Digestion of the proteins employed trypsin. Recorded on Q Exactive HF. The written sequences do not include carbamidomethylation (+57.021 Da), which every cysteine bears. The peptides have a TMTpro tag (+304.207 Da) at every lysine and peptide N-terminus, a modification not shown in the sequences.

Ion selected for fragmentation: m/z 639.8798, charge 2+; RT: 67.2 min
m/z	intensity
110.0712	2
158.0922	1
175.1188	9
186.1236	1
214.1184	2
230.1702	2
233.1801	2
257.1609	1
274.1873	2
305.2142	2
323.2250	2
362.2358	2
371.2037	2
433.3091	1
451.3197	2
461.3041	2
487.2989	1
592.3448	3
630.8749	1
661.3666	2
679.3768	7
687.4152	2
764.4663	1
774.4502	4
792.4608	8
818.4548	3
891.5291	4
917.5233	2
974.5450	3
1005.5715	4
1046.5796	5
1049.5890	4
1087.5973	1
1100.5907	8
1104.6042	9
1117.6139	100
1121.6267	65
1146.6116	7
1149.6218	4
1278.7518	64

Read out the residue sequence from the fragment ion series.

The neutral mass calculated from the precursor m/z 639.8798 and charge 2+ is 1277.745 Da.

y series, read from the C-terminus, beginning at water plus a proton (19.018):
y1 175.1188: +156.1010 = R
y2 274.1873: +99.0685 = V
y4 487.2989: +213.1116 = tentatively G + R, or N + V, order unknown
y6 687.4152: +200.1163 = tentatively L/I + S, or T + V, order unknown
y7 818.4548: +131.0396 = M
y8 917.5233: +99.0685 = V
Delta mass, final y ion to intact peptide (MH+): 361.23 = G with the terminal +304.21

b ladder, read from the N-terminal end, beginning with a proton (1.007):
b1 362.2358: +361.2285 = G with the terminal +304.21
b2 461.3041: +99.0683 = V
b3 592.3448: +131.0407 = M
b4 679.3768: +87.0320 = S
b5 792.4608: +113.0840 = L/I
b6 891.5291: +99.0683 = V
b7 1005.5715: +114.0424 = N
Subtract the last b ion from the whole peptide (MH+, less water): 255.17 = tentatively R + V, order unknown

Record: peptide GVMSLVNVR, matched; mass 1277.745 Da, calculated. The masses do not tell L from I, so that choice is not read from the ladders.

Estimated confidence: 99%
Matched peaks:
y1-NH3: 158.0922
y1: 175.1188
y2-NH3: 257.1609
y2: 274.1873
tag ion: 305.2142
b1: 362.2358
y3-NH3: 371.2037
a2: 433.3091
b2: 461.3041
y4: 487.2989
b3: 592.3448
parent-H2O^2: 630.8749
b4-H2O: 661.3666
b4: 679.3768
y6: 687.4152
a5: 764.4663
b5-H2O: 774.4502
b5: 792.4608
y7: 818.4548
b6: 891.5291
y8: 917.5233
b7: 1005.5715
parent: 1278.7518